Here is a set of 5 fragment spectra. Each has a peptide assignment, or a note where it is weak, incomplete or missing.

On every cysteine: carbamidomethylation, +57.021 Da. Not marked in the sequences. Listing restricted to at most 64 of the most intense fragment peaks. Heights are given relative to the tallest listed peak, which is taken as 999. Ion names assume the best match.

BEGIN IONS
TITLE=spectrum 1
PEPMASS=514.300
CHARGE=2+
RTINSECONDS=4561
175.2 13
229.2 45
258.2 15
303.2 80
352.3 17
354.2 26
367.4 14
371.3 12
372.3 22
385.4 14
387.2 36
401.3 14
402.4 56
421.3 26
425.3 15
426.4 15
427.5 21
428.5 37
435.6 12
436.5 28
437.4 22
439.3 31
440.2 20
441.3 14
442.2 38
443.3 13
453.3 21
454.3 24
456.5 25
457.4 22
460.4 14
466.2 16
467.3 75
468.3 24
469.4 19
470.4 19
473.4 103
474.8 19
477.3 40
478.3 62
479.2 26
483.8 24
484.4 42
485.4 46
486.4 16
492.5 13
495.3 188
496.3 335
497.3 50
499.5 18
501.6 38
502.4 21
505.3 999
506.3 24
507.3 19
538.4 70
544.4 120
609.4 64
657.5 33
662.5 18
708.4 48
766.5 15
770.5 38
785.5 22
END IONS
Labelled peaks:
387.2  y3 +LVR
484.4  y4 +P
544.4  b6
467.3  y4-NH3
505.3  precursor-H2O++
468.3  y4-NH3 isotope
Proposed sequence: SSSGPKPLVR
Chance of being right: 75%
Other candidates: LWALATPQK (5%)

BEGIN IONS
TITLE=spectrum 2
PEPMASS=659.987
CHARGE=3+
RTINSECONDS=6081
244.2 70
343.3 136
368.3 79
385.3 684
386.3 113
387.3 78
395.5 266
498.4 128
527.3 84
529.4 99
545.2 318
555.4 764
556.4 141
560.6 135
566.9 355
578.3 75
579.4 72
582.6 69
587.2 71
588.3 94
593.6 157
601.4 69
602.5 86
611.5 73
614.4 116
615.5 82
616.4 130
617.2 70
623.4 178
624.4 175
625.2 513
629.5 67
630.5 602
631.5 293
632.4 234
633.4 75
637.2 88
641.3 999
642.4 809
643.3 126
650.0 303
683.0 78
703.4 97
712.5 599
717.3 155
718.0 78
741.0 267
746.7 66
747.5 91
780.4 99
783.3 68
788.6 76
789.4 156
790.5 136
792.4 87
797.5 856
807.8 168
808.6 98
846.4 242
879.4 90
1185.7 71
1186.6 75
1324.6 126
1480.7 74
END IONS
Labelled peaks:
385.3  y3 +PLR
498.4  y4 +I
555.4  y5 +G
566.9  y10++
616.4  y11++ +V
717.3  y13++ +SD
545.2  b5
747.5  b7 +SD
846.4  b8 +V
1324.6  b12
712.5  b13++ +V
1480.7  b14 +G
741.0  b14++
797.5  b15++ +I
368.3  y3-NH3
527.3  b5-H2O
614.4  b6-H2O
703.4  b13-H2O++
788.6  b15-H2O++
386.3  y3 isotope
556.4  y5 isotope
Proposed sequence: STQDLSDVSM[Oxidation]DEVGIPLR
Chance of being right: 99%

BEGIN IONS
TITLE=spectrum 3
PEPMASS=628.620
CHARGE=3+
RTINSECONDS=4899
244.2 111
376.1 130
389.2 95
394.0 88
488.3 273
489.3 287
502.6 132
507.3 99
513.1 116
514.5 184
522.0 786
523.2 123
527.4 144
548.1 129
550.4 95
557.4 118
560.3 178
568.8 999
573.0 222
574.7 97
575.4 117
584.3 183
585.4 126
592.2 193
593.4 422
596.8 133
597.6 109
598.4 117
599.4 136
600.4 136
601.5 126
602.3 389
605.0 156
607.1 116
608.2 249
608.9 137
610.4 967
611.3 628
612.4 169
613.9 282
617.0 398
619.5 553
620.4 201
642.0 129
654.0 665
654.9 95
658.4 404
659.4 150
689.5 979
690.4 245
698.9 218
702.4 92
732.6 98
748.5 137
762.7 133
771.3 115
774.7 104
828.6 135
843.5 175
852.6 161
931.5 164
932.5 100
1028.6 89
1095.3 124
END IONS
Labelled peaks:
389.2  y4
488.3  y5 +V
658.4  y7 +GI
642.0  y13++
602.3  b6
1095.3  b11
613.9  b12++ +M
698.9  b14++ +GI
748.5  b15++ +V
605.0  b12-H2O++
659.4  y7 isotope
Proposed sequence: GGCQAQDYTGGMGIVNGAK
Chance of being right: 90%

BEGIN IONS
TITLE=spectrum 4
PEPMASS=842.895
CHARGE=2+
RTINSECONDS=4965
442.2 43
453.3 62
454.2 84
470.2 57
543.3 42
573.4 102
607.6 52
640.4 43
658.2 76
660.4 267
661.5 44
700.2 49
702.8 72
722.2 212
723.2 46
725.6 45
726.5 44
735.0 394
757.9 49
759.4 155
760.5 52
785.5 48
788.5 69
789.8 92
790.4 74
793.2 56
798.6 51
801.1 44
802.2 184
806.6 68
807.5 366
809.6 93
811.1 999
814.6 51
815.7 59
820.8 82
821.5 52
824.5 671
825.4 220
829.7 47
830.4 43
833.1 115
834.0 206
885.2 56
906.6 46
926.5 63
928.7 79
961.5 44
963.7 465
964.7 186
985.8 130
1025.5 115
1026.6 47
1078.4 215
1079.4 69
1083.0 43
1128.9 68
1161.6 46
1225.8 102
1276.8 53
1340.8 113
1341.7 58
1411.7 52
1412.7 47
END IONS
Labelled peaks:
573.4  y5
660.4  y6 +S
759.4  y7 +V
906.6  y8 +F
454.2  y8++
963.7  y9 +G
1078.4  y10 +D
1225.8  y11 +M[Oxidation]
1340.8  y12 +D
735.0  y13++ +K
722.2  b6
926.5  b8 +GF
1025.5  b9 +V
1411.7  b13
442.2  b4-H2O
834.0  precursor-H2O++
661.5  y6 isotope
723.2  b6 isotope
760.5  y7 isotope
964.7  y9 isotope
1026.6  b9 isotope
1079.4  y10 isotope
1341.7  y12 isotope
1412.7  b13 isotope
Proposed sequence: TDKDM[Oxidation]DGFVSGLEVR
Chance of being right: 99%

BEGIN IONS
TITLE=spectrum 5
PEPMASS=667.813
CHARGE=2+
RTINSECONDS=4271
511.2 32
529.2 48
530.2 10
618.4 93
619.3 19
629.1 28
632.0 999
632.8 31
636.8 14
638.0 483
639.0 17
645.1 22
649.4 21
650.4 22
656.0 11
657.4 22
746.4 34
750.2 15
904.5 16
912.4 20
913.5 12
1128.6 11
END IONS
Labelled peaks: -
Proposed sequence: no reliable match

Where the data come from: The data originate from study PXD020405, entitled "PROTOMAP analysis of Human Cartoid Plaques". The biological material was derived from Homo sapiens. Digestion enzyme: trypsin. Fragmentation was carried out by CID. Low-resolution MS/MS; allow 0.5 m/z on fragment masses.